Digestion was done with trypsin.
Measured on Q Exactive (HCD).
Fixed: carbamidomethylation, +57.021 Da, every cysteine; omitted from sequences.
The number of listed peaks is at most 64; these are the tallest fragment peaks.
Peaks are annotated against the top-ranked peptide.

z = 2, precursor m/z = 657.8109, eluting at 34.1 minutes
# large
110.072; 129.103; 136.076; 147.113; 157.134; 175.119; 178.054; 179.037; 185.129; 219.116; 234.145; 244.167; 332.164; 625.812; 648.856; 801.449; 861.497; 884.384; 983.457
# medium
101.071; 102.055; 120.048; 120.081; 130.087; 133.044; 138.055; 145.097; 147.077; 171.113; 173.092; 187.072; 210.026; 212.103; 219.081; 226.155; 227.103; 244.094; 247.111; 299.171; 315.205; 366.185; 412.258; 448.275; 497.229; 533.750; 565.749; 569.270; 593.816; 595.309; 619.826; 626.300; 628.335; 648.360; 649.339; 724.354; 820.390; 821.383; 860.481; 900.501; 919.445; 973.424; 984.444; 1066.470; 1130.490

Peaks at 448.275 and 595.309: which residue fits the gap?
The match is methionine (M) with oxidation: gap 147.034, residue mass 147.035.

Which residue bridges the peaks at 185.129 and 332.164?
The gap comes to 147.035. The residue that fits is methionine (M) with oxidation, residue mass 147.035.

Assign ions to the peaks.
* 147.11 = y1
* 234.15 = y2
* 448.28 = y4
* 595.31 = y5
* 724.35 = y6
* 884.38 = y7
* 983.46 = y8
* 1130.49 = y9
* 565.75 = y9²⁺
* 185.13 = b2
* 332.16 = b3
* 129.10 = y1-H2O
* 130.09 = y1-NH3
* 820.39 = y7-CH4SO
* 533.75 = y9-CH4SO²⁺
* 157.13 = a2
* 625.81 = prec-CH4SO²⁺
* 102.06 = immonium E
* 133.04 = immonium C(cam)

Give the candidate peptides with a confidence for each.
* LAM(+15.99)VCEM(+15.99)TISK | 99%